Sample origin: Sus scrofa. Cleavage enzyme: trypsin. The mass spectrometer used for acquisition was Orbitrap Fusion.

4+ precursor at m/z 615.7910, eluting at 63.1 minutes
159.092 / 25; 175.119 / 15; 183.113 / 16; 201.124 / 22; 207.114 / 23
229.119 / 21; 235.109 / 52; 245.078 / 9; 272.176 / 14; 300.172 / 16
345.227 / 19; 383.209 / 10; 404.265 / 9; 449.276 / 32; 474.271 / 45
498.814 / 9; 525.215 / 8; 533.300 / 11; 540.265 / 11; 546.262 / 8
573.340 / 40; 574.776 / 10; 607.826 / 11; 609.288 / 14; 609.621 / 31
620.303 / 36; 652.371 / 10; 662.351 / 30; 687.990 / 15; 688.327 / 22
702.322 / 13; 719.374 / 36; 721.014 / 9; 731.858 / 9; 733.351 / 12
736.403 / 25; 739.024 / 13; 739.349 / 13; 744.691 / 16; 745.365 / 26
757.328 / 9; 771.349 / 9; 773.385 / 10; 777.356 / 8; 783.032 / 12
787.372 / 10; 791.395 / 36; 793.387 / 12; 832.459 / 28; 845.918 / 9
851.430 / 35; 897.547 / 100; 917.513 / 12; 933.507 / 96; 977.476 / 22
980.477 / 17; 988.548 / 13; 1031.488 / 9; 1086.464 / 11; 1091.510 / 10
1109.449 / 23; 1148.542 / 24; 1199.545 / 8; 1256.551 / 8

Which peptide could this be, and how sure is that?
#1 LDEFEHVQSNLGNWEEETRK	99%

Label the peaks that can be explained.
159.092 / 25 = immonium W; 175.119 / 15 = none; 183.113 / 16 = none; 201.124 / 22 = a2; 207.114 / 23 = none
229.119 / 21 = b2; 235.109 / 52 = none; 245.078 / 9 = none; 272.176 / 14 = none; 300.172 / 16 = none
345.227 / 19 = none; 383.209 / 10 = none; 404.265 / 9 = y3; 449.276 / 32 = none; 474.271 / 45 = none
498.814 / 9 = none; 525.215 / 8 = none; 533.300 / 11 = y4; 540.265 / 11 = none; 546.262 / 8 = y8^2
573.340 / 40 = none; 574.776 / 10 = y9^2; 607.826 / 11 = none; 609.288 / 14 = none; 609.621 / 31 = none
620.303 / 36 = none; 652.371 / 10 = none; 662.351 / 30 = y5; 687.990 / 15 = none; 688.327 / 22 = y11^2
702.322 / 13 = none; 719.374 / 36 = none; 721.014 / 9 = none; 731.858 / 9 = y12^2; 733.351 / 12 = b13-H2O^2
736.403 / 25 = none; 739.024 / 13 = none; 739.349 / 13 = none; 744.691 / 16 = y18^3; 745.365 / 26 = none
757.328 / 9 = none; 771.349 / 9 = b6; 773.385 / 10 = y6-H2O; 777.356 / 8 = none; 783.032 / 12 = y19^3
787.372 / 10 = y13-NH3^2; 791.395 / 36 = y6; 793.387 / 12 = none; 832.459 / 28 = none; 845.918 / 9 = none
851.430 / 35 = none; 897.547 / 100 = none; 917.513 / 12 = none; 933.507 / 96 = none; 977.476 / 22 = y7
980.477 / 17 = none; 988.548 / 13 = none; 1031.488 / 9 = none; 1086.464 / 11 = none; 1091.510 / 10 = y8
1109.449 / 23 = none; 1148.542 / 24 = y9; 1199.545 / 8 = b10; 1256.551 / 8 = none

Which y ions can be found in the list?
y3, y4, y5, y6, y7, y8, y9, y11, y12, y18 and y19.

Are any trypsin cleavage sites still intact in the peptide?
1 altogether: after R19.

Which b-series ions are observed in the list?
b2, b6 and b10.